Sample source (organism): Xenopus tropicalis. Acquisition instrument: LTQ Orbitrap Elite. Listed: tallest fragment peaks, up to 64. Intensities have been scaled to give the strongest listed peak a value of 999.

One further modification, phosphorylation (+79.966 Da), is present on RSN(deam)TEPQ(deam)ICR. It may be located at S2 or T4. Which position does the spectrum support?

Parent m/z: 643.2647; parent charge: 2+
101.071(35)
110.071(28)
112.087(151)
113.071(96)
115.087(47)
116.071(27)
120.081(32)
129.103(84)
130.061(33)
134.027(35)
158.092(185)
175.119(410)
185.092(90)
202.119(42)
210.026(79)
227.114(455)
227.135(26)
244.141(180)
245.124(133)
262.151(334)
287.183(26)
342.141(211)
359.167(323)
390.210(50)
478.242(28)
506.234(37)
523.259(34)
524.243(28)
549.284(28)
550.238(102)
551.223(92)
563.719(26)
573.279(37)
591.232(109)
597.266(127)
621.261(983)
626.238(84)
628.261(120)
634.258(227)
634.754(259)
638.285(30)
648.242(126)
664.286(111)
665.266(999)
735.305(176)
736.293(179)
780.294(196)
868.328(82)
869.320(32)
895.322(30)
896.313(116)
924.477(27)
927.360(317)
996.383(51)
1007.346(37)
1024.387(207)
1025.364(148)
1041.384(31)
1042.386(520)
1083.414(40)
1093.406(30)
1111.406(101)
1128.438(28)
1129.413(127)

Take b3 at 359.167, y7 at 927.360 and y8 at 1042.386: this evidence fits T4 and not S2. Position of the modification: T4. Written out: RSN(deam)T(ph)EPQ(deam)ICR.

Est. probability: 0.98
Annotation: y1 (175.119), y7 (927.360), y8 (1042.386), y9 (1129.413), b2 (244.141), b3 (359.167), b7 (895.322), b9 (1111.406), y1-17 (158.092), y8-18 (1024.387), y8-17 (1025.364), b2-17 (227.114), b3-17 (342.141), b9-18 (1093.406), a9 (1083.414), precursor-18(2+) (634.258), precursor-17(2+) (634.754), imm. R-17 (112.087)